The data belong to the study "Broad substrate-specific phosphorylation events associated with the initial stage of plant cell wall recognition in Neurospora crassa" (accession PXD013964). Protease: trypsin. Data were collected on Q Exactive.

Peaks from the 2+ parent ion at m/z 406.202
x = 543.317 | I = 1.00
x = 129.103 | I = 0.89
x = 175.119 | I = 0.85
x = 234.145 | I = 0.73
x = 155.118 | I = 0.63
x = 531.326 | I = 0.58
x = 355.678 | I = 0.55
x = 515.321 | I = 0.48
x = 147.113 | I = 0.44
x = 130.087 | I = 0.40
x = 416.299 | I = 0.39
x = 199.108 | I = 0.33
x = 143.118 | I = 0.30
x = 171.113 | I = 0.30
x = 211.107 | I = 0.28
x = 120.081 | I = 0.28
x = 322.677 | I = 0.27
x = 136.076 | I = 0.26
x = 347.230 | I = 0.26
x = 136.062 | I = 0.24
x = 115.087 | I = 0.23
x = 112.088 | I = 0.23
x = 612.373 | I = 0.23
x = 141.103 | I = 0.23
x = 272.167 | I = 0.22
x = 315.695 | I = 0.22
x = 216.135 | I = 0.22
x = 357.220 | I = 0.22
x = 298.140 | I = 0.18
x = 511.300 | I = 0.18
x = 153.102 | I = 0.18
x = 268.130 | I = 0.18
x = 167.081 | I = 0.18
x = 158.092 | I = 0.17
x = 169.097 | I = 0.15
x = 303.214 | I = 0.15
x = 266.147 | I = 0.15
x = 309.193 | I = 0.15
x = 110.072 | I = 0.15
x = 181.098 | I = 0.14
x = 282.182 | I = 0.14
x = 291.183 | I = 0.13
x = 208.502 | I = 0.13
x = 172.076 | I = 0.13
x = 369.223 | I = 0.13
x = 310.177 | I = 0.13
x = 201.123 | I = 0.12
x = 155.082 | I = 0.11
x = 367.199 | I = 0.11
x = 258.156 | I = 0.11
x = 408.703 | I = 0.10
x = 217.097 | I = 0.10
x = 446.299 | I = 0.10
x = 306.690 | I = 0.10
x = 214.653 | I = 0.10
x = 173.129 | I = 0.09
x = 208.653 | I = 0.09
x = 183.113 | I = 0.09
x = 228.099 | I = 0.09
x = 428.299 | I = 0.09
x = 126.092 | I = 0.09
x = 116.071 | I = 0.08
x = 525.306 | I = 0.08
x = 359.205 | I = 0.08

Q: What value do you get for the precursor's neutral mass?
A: 810.389 Da, i.e. (m/z − 1.00728) × 2.

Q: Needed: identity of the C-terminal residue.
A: Lysine (K).

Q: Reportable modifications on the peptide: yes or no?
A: Yes, the peptide bears phosphorylation on S3.

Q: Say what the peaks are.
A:
129.103	y1-H2O
130.087	y1-NH3
147.113	y1
171.113	a2
181.098	b2-H2O
199.108	b2
216.135	y2-H2O
234.145	y2
268.130	b3-H3PO4
306.690	y6-H3PO4²⁺
347.230	y3
355.678	y6²⁺
367.199	b4-H3PO4
446.299	y4
515.321	y5-H3PO4
612.373	y6-H3PO4

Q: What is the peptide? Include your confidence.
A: TPS[+79.9663]VLSK (98%)

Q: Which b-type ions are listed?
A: b2.

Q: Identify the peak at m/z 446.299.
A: m/z 446.299 is assigned as y4, that is, the last 4 residues (VLSK), charge 1+.

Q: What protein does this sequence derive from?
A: chitin synthase (chs-5, Q7RVP6), residues 597 to 603.